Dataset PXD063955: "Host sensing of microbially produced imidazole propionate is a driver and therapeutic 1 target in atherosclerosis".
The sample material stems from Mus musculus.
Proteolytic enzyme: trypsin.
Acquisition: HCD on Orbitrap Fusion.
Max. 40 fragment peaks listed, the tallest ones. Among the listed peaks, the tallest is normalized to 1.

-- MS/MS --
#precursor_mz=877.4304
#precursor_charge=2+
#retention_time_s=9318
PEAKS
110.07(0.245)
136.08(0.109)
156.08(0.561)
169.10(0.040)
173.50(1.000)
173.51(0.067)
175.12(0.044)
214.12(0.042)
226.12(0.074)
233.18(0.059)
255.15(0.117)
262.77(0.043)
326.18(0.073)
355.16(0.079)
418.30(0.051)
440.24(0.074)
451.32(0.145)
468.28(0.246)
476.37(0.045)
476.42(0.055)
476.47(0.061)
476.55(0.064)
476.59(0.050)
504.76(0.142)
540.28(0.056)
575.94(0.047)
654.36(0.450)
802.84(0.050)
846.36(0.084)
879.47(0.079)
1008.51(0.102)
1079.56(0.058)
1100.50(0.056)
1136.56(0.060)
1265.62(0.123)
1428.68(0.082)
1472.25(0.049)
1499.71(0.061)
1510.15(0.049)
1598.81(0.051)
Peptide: [TMTpro]-YWPQEAGEYAVH
Estimated probability: 0.99
Not ruled out: none in contention
Calculated monoisotopic mass: 1752.8432 Da | Precursor error: +1.7 ppm | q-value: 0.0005 | Order not fixed by the main ion series: P3-Q4
Fragment matches: 110.07 immonium H | 136.08 immonium Y | 156.08 y1 | 226.12 int(PQ) | 255.15 y2 | 326.18 y3 | 355.16 int(PQE) | 468.28 b1 | 654.36 b2 | 879.47 b4 | 1008.51 b5 | 1079.56 b6 | 1100.50 y10 | 1136.56 b7 | 1265.62 b8 | 1428.68 b9 | 1499.71 b10